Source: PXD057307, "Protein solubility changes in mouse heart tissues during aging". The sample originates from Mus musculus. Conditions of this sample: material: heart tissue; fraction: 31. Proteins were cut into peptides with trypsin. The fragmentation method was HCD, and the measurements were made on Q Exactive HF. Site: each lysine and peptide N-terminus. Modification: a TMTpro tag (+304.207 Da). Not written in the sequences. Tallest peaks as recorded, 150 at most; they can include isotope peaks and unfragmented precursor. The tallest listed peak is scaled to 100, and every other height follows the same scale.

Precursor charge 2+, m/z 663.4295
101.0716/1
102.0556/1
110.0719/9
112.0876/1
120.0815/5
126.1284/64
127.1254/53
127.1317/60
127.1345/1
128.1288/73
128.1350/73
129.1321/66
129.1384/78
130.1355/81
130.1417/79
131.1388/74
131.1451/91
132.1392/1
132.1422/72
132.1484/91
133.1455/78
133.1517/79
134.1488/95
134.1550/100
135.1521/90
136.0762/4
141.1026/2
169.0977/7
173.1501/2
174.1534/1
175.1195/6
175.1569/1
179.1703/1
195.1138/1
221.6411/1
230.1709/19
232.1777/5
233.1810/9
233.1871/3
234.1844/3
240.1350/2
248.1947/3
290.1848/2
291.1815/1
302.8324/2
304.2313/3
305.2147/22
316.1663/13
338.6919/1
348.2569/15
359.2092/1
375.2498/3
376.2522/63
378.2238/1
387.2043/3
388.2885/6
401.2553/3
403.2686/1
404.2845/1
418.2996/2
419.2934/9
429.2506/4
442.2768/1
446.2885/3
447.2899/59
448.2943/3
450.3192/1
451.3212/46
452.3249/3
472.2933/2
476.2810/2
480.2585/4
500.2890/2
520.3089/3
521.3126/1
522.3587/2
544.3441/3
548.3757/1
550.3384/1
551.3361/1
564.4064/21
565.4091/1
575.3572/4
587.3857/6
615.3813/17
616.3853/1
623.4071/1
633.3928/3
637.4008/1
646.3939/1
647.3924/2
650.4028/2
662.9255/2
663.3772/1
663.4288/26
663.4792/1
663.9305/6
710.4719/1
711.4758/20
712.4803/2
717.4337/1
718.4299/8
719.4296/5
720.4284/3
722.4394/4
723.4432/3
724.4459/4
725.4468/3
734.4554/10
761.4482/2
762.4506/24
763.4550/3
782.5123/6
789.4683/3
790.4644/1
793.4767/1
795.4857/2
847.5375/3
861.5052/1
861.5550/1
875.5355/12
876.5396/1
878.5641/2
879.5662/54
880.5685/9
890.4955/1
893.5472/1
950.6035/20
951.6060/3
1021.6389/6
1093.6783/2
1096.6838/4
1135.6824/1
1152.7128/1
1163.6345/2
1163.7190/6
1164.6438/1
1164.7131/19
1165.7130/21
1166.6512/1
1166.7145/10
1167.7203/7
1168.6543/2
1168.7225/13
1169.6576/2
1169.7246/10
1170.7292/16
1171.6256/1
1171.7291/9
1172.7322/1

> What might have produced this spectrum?
AAPAFLK - 0.99

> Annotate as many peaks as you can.
  134.1550 reporter
  134.1488 reporter
  131.1451 reporter
  132.1484 reporter
  135.1521 reporter
  130.1355 reporter
  133.1517 reporter
  130.1417 reporter
  133.1455 reporter
  129.1384 reporter
  131.1388 reporter
  128.1350 reporter
  128.1288 reporter
  132.1422 reporter
  129.1321 reporter
  126.1284 reporter
  376.2522 b1
  127.1317 reporter
  447.2899 b2
  879.5662 y5
  127.1254 reporter
  451.3212 y1
  663.4288 precursor²⁺
  762.4506 b5
  305.2147 tag ion
  564.4064 y2
  711.4758 y3
  950.6035 y6
  615.3813 b4
  348.2569 a1
  316.1663 int. PAF
  875.5355 b6
  734.4554 a5
  419.2934 a2
  880.5685 y5 iso1
  169.0977 int. AP
  587.3857 a4
  782.5123 y4
  663.9305 precursor²⁺ iso1
  120.0815 Imm-F
  429.2506 int. PAFL
  544.3441 b3
  763.4550 b5 iso1
  951.6060 y6 iso1
  452.3249 y1 iso1
  847.5375 a6
  448.2943 b2 iso1
  387.2043 int. APAF
  240.1350 int. APA
  712.4803 y3 iso1
  141.1026 int. AP-CO
  132.1392 reporter
  565.4091 y2 iso1
  616.3853 b4 iso1
  127.1345 reporter
  876.5396 b6 iso1

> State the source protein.
Dystrobrevin alpha (Dtna, Q9D2N4), residues 379 to 385.

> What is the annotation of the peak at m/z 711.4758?
Peak at m/z 711.4758, assigned y3: the last 3 residues (FLK), charge 1+.